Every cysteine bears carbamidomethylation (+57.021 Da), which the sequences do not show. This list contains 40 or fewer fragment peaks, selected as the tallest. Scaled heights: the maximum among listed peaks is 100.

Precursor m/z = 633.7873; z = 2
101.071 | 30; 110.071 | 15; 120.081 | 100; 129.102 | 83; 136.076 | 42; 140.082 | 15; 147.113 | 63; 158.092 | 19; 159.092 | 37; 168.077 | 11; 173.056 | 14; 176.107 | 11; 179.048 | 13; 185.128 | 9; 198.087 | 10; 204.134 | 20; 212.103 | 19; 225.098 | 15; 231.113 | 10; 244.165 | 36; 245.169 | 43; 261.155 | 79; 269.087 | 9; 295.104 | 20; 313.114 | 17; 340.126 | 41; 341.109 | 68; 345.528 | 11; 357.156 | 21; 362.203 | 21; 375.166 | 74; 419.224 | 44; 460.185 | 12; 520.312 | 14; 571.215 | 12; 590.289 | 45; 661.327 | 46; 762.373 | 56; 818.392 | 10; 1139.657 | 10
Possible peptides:
1. QGGDFTAGNGTGGK (prob. 99%)
PTMs: none | Calculated mass: 1265.5636 Da | Precursor mass error: -2.8 ppm | Matched intensity: 62% | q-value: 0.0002 | Observed mass: 1265.560 Da
Matched peaks: 101.071 is a1+, 120.081 is immonium F, 129.102 is y1-H2O+, 147.113 is y1+, 158.092 is a2+, 168.077 is b2-H2O+, 173.056 is internal-GD, 204.134 is y2+, 225.098 is b3-H2O+, 261.155 is y3+, 340.126 is b4-H2O+, 341.109 is b4-NH3+, 362.203 is y4+, 419.224 is y5+, 590.289 is y7+, 661.327 is y8+, 762.373 is y9+

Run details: In terms of species, the sample is from Saccharomyces cerevisiae. Cells lysed by sonication in ProteaseMAX, reduced, alkylated, trypsin digested, desalted on Oasis HLB. Nano LC C18 (120 min gradient) on Q Exactive HF, DDA top 15. Digestion protease: trypsin. The peptides were measured on Q Exactive HF.